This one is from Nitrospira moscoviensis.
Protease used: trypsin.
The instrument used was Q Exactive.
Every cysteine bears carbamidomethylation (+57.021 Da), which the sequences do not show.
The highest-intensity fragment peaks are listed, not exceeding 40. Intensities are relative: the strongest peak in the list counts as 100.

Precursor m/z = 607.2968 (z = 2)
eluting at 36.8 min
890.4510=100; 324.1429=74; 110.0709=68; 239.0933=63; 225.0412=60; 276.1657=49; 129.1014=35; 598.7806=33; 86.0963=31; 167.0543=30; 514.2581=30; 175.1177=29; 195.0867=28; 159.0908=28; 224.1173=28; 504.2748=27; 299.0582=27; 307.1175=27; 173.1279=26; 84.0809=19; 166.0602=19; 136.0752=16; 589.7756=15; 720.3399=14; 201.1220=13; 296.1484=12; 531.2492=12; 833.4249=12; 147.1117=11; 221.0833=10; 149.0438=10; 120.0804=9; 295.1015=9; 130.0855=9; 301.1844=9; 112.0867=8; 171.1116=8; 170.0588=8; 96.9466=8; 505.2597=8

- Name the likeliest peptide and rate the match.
  WHGLTDVETR (confidence 99%)

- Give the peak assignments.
  imm L/I: 86.0963
imm H: 110.0709
imm R-NH3: 112.0867
imm W: 159.0908
internal-GL: 171.1116
y1+: 175.1177
internal-HG: 195.0867
y2+: 276.1657
a2+: 296.1484
b2+: 324.1429
y4+: 504.2748
y9++: 514.2581
p-NH3++: 598.7806
y6+: 720.3399
y7+: 833.4249
y8+: 890.4510

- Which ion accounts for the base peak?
  For m/z 890.4510, the assignment is y8+: the last 8 residues (GLTDVETR), charge 1+.

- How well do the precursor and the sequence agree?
  Against the calculated m/z of 607.3016, the error is -8.0 ppm.

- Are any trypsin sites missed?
  The peptide contains none.

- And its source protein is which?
  Lysine--tRNA ligase (lysU, A0A0K2GCL3), residues 146 to 155.